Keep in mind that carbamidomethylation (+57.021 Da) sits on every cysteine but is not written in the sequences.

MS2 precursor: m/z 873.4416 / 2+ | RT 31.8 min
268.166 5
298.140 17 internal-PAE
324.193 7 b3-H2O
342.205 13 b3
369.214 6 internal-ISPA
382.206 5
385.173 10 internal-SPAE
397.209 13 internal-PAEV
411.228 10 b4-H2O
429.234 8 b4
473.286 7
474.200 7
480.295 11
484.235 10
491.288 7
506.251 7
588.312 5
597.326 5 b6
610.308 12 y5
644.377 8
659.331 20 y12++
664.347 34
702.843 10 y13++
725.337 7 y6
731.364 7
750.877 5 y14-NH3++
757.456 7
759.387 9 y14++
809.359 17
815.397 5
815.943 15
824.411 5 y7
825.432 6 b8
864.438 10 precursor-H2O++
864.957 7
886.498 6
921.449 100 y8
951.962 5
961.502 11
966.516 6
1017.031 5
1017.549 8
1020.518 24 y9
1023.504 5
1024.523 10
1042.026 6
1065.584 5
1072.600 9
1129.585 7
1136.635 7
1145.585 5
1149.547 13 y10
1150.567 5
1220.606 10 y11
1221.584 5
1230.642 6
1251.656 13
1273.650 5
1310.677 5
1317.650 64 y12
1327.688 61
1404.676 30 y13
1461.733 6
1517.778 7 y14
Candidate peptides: {"EVISPAEVPVDMNAFK": 0.99}
Calculated monoisotopic mass: 1744.8706 Da
Precursor error: -1.1 ppm
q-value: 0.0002
Protein match: Glycosyl transferase, group 2 (MXAN_5740, Q1D0E6)
Protein's organism: Myxococcus xanthus
Measured neutral mass: 1744.869 Da
Cleavage: one end was not made by the enzyme

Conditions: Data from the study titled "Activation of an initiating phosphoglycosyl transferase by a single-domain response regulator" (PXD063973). Sample from Myxococcus xanthus DK 1622. The sample: strain: DK1622 background; material: cells. The peptides come from proteins digested with trypsin. Note that the data were acquired on Orbitrap Exploris 480 with HCD fragmentation.